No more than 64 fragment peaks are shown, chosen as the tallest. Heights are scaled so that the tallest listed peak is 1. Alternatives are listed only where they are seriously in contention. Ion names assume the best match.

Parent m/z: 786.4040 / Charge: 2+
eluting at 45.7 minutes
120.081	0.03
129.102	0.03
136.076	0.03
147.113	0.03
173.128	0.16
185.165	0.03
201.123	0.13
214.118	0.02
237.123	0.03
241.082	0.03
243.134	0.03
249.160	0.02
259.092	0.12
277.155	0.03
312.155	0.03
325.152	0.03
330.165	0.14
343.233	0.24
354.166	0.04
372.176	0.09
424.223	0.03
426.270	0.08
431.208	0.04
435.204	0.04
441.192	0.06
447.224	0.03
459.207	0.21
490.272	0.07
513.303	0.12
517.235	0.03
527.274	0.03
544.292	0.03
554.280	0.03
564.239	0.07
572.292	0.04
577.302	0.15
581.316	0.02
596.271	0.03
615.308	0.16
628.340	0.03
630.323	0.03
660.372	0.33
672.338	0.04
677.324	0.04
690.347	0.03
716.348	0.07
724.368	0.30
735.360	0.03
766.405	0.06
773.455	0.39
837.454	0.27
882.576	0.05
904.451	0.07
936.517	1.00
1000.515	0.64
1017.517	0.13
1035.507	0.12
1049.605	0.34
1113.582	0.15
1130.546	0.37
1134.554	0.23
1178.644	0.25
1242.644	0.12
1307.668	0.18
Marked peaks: 147.11 (y1 +K) | 343.23 (y3 +PV) | 490.27 (y4 +M(ox)) | 577.30 (y5 +S) | 724.37 (y6 +F) | 837.45 (y7 +L) | 1000.52 (y8 +Y) | 1242.64 (y10 +EI) | 201.12 (b2 +SL) | 330.17 (b3 +E) | 459.21 (b4 +E) | 572.29 (b5 +I) | 735.36 (b6 +Y) | 129.10 (y1-H2O) | 426.27 (y4-CH4SO) | 513.30 (y5-CH4SO) | 660.37 (y6-CH4SO) | 773.46 (y7-CH4SO) | 936.52 (y8-CH4SO) | 1049.61 (y9-CH4SO) | 1178.64 (y10-CH4SO) | 312.16 (b3-H2O) | 554.28 (b5-H2O) | 173.13 (a2) | 354.17 (internal-LEE-H2O) | 372.18 (internal-LEE) | 424.22 (internal-YLF) | 120.08 (imm F) | 136.08 (imm Y)
Best match: SLEEIYLFSM(ox)PVK
Confidence in the match: 99%
Runners-up: n/a
PTMs: oxidation on M10
Elemental formula: C73H114N14O22S
Monoisotopic mass: 1570.7953 Da
Precursor error: -1.2 ppm
Intensity explained: 68%
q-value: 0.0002
Protein: Small ribosomal subunit protein uS5 (PPAR00522_LOCUS13820, A0A7S0V6W1)
Measured neutral mass: 1570.793 Da
Residues the ladder does not order: S1-L2, P11-V12

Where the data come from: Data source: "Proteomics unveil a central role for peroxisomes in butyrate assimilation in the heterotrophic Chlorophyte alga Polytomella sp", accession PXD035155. Species: Polytomella sp. SAG 198.80. Sample details: strain: SAG 198.80; material: cells; medium: HBP medium with butyrate (1 gC/L); time: exponential growth phase. For digestion, trypsin was used. For these measurements the instrument was Q Exactive HF.